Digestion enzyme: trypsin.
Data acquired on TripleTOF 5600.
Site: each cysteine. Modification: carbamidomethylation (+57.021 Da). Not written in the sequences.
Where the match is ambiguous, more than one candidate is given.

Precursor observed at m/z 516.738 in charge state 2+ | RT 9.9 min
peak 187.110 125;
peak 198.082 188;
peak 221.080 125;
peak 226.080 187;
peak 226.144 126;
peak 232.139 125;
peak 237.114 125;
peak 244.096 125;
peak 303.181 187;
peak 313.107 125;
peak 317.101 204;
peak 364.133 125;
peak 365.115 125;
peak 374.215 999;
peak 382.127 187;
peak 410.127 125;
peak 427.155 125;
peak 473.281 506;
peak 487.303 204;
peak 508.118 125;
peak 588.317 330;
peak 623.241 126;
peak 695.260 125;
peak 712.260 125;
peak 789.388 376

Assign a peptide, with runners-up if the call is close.
ENSNDVAAGR (99%)

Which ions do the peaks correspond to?
232.139: y2 +GR, 303.181: y3 +A, 374.215: y4 +A, 473.281: y5 +V, 588.317: y6 +D, 789.388: y8 +SN, 244.096: b2 +EN, 226.080: b2-H2O, 427.155: b4-H2O

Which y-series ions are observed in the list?
y2, y3, y4, y5, y6 and y8.

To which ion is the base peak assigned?
The signal at m/z 374.215 is annotated y4: the last 4 residues (AAGR), charge 1+.

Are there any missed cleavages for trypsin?
Count: 0.

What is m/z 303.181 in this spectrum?
m/z: 303.181 | Ion: y3 | Description: the last 3 residues (AGR), charge 1+